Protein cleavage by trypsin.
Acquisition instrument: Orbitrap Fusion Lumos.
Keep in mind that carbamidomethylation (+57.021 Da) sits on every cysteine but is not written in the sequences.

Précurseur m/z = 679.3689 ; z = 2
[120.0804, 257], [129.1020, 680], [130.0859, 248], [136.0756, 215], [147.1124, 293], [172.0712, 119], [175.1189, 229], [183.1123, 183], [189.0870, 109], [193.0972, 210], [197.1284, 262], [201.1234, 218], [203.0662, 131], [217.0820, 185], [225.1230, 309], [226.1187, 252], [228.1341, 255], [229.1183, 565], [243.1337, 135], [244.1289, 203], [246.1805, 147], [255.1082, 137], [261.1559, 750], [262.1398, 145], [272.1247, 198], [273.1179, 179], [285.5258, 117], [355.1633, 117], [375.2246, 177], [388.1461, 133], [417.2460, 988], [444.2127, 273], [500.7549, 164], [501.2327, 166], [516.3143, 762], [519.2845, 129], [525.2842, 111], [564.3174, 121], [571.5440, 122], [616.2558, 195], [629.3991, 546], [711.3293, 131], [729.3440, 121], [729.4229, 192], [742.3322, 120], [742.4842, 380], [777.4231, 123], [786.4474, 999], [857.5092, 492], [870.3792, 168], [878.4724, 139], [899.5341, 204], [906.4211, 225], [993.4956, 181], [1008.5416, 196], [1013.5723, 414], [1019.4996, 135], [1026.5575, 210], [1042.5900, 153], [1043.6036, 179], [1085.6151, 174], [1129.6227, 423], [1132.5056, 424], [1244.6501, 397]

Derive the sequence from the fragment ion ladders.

The precursor appears at m/z 679.3689 with charge 2+; its neutral mass is 1356.723 Da.

y series | from C-terminus | start H2O + H+ (19.018):
y1 147.1124: +128.0946 = K
y2 261.1559: +114.0435 = N
y? 417.2460: +156.0901 = perhaps R, or G + V (order unknown)
y? 516.3143: +99.0683 = V
y? 629.3991: +113.0848 = L/I
y? 742.4842: +113.0851 = L/I
y? 857.5092: +115.0250 = D
y? 1042.5900: +185.0808 = perhaps A + N, or G + Q (order unknown)
y? 1129.6227: +87.0327 = S
y? 1244.6501: +115.0274 = D
Between the last y ion and the whole peptide (MH+): 113.08 = L/I

The b ions, taken from the N-terminus, build up from a proton (1.007):
b2 229.1183: +228.1110 = perhaps D + L/I, or E + V, or M + P (order unknown)
b? 501.2327: +272.1144 = a gap (residues unknown)
b? 616.2558: +115.0231 = D
b? 729.3440: +113.0882 = L/I

Result: LDS(185.0808 Da)DLLV(156.0901 Da)NK, incomplete where a mass is shown. Leu and Ile weigh the same, so both are written L.

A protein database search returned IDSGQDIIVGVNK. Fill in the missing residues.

The gap of 185.0808 is GQ, calculated 185.080.
The gap of 156.0901 is GV, calculated 156.090.
Total: 1356.725 Da calculated, 1356.723 Da from the precursor.

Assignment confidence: high, 99%
Annotation: [(417.2460, "y4"), (516.3143, "y5"), (261.1559, "y2"), (129.1020, "y1-H2O"), (229.1183, "b2"), (629.3991, "y6"), (857.5092, "y8"), (1129.6227, "y11"), (1244.6501, "y12"), (742.4842, "y7"), (147.1124, "y1"), (130.0859, "y1-NH3"), (201.1234, "a2"), (244.1289, "y2-NH3"), (616.2558, "b6"), (501.2327, "b5"), (1042.5900, "y10"), (388.1461, "int DSGQ"), (711.3293, "b7-H2O"), (203.0662, "int DS"), (729.3440, "b7"), (355.1633, "b4-H2O")]
Further peaks fit a co-eluting peptide: GNTANLGAQIELR (2+), giving b2 172.0712, y1 175.1189, b3 273.1179, y6 729.4229, y7 786.4474, y8 899.5341, y9 1013.5723